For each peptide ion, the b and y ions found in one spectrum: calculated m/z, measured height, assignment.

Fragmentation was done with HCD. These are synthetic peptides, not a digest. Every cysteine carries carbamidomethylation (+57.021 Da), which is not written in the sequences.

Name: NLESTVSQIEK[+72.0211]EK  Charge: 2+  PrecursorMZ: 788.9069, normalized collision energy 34
147.113,"0.652" = y1
228.134,"1.000" = b2
276.155,"0.180" = y2
357.177,"0.575" = b3
467.248,"0.109" = y7++
476.271,"0.479" = y3
605.314,"0.200" = y4
718.398,"0.239" = y5
933.489,"0.663" = y7
1032.557,"0.476" = y8
1220.637,"0.252" = y10

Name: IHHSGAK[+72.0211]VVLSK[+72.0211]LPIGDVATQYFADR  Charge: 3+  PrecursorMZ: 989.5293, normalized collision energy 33
175.119,"0.114" = y1
251.150,"0.030" = b2
290.146,"0.011" = y2
361.183,"0.049" = y3
388.209,"0.053" = b3
402.212,"0.091" = b7++
451.746,"0.179" = b8++
475.241,"0.018" = b4
501.280,"0.185" = b9++
508.251,"0.049" = y4
557.822,"0.092" = b10++
601.338,"0.012" = b11++
603.300,"0.053" = b6
671.315,"0.068" = y5
701.396,"0.070" = b12++
726.859,"0.104" = y13++
757.938,"0.056" = b13++
783.402,"0.023" = y14++
799.373,"0.062" = y6
803.416,"0.161" = b7
806.464,"0.018" = b14++
900.421,"0.130" = y7
902.484,"0.266" = b8
971.458,"0.201" = y8
1001.553,"0.272" = b9
1070.526,"0.201" = y9
1114.637,"0.190" = b10
1185.553,"0.092" = y10
1201.669,"0.147" = b11
1242.575,"0.435" = y11
1355.659,"0.085" = y12
1401.785,"0.071" = b12
1452.712,"1.000" = y13
1514.869,"0.130" = b13
1565.796,"0.080" = y14
1852.944,"0.012" = y16

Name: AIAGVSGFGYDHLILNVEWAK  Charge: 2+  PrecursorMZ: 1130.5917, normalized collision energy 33
147.113,"0.466" = y1
185.128,"0.658" = b2
218.150,"0.580" = y2
256.166,"0.217" = b3
313.187,"0.670" = b4
404.229,"1.000" = y3
412.255,"0.214" = b5
533.272,"0.461" = y4
632.340,"0.195" = y5
746.383,"0.389" = y6
859.467,"0.519" = y7
881.452,"0.150" = y15++
972.551,"0.448" = y8
1003.013,"0.093" = y18++
1038.531,"0.119" = y19++
1057.539,"0.097" = b20++
1085.635,"0.245" = y9
1175.548,"0.329" = b12
1222.694,"0.313" = y10
1288.632,"0.369" = b13
1337.721,"0.108" = y11
1401.716,"0.296" = b14
1557.806,"0.233" = y13
1628.843,"0.198" = b16
1704.874,"0.113" = y14
1761.896,"0.151" = y15
1848.928,"0.271" = y16
1856.954,"0.106" = b18

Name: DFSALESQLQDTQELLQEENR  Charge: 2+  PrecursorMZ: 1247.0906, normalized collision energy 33
175.119,"0.234" = y1
263.103,"0.328" = b2
289.162,"0.544" = y2
350.135,"0.351" = b3
418.204,"0.398" = y3
421.172,"0.420" = b4
534.256,"0.399" = b5
547.247,"0.710" = y4
663.298,"0.280" = b6
675.306,"1.000" = y5
750.330,"0.116" = b7
788.390,"0.877" = y6
878.389,"0.078" = b8
901.474,"0.688" = y7
991.473,"0.175" = b9
1030.516,"0.490" = y8
1158.575,"0.385" = y9
1259.623,"0.766" = y10
1374.650,"0.851" = y11
1502.708,"0.880" = y12
1615.792,"0.631" = y13
1743.851,"0.126" = y14
1830.883,"0.495" = y15
1959.925,"0.141" = y16

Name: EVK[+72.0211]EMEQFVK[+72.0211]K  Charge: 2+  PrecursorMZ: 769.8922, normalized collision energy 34
147.113,"0.253" = y1
229.118,"0.107" = b2
347.229,"1.000" = y2
429.234,"0.196" = b3
446.297,"0.363" = y3
558.277,"0.032" = b4
593.366,"0.308" = y4
721.424,"0.161" = y5
850.467,"0.273" = y6
946.419,"0.033" = b7
981.507,"0.573" = y7
1110.550,"0.562" = y8
1310.666,"0.195" = y9

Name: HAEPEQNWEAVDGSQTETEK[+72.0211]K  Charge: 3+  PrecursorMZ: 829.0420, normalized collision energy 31
147.113,"0.345" = y1
209.103,"0.217" = b2
282.624,"0.050" = b5++
338.146,"0.440" = b3
346.654,"0.025" = b6++
347.229,"0.361" = y2
403.675,"0.024" = b7++
404.208,"0.041" = y6++
468.238,"0.018" = y7++
476.271,"0.080" = y3
496.715,"0.294" = b8++
511.754,"0.051" = y8++
561.236,"0.052" = b9++
564.241,"0.246" = b5
577.319,"0.363" = y4
596.755,"0.036" = b10++
647.312,"0.044" = y11++
682.831,"0.094" = y12++
692.300,"0.460" = b6
706.362,"0.182" = y5
732.313,"0.072" = b13++
806.343,"1.000" = b7
807.409,"0.201" = y6
890.382,"0.024" = b16++
897.413,"0.061" = y15++
935.468,"0.120" = y7
992.422,"0.248" = b8
1022.500,"0.280" = y8
1079.521,"0.517" = y9
1121.465,"0.278" = b9
1192.502,"0.300" = b10
1194.548,"0.818" = y10
1291.570,"0.107" = b11
1293.617,"0.100" = y11
1364.654,"0.011" = y12
1493.697,"0.043" = y13

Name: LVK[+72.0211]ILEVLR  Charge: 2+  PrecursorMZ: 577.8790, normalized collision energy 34
175.119,"0.147" = y1
213.160,"0.159" = b2
288.203,"0.056" = y2
315.203,"0.008" = y5++
387.271,"0.095" = y3
413.276,"0.291" = b3
471.803,"0.062" = y7++
516.314,"0.225" = y4
521.337,"0.030" = y8++
526.360,"0.020" = b4
629.398,"0.730" = y5
742.482,"0.760" = y6
942.598,"1.000" = y7
1041.667,"0.081" = y8

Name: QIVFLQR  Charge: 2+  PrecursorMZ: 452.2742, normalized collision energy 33
175.119,"0.308" = y1
242.150,"0.095" = b2
282.169,"0.022" = y4++
303.178,"0.171" = y2
341.218,"0.013" = b3
416.262,"0.385" = y3
488.287,"0.007" = b4
563.330,"0.856" = y4
662.398,"1.000" = y5
775.482,"0.063" = y6

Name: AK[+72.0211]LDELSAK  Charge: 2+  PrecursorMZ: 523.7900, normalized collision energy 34
147.113,"0.122" = y1
218.150,"0.127" = y2
272.160,"0.404" = b2
305.182,"0.238" = y3
315.161,"0.009" = b5++
385.245,"0.039" = b3
388.213,"0.009" = y7++
418.266,"0.130" = y4
488.271,"0.098" = y8++
500.271,"0.010" = b4
547.309,"0.208" = y5
629.314,"0.023" = b5
662.336,"0.360" = y6
775.420,"1.000" = y7
975.536,"0.036" = y8

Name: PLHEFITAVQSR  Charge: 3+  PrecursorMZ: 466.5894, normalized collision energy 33
175.119,"0.602" = y1
195.608,"0.016" = y3++
211.144,"0.040" = b2
239.126,"0.062" = b4++
245.143,"0.068" = y4++
262.151,"0.315" = y2
312.661,"0.152" = b5++
348.203,"0.208" = b3
390.210,"0.781" = y3
419.727,"0.027" = b7++
477.246,"0.471" = b4
489.278,"0.855" = y4
560.315,"0.873" = y5
624.314,"0.625" = b5
661.363,"1.000" = y6
737.398,"0.135" = b6
774.447,"0.050" = y7
838.446,"0.039" = b7
909.483,"0.044" = b8

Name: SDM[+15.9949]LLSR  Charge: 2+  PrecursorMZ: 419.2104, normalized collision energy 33
175.119,"1.000" = y1
203.066,"0.104" = b2
262.151,"0.261" = y2
318.181,"0.016" = y5++
350.102,"0.117" = b3
375.235,"0.637" = y3
463.186,"0.031" = b4
488.319,"0.436" = y4
635.354,"0.095" = y5
750.381,"0.022" = y6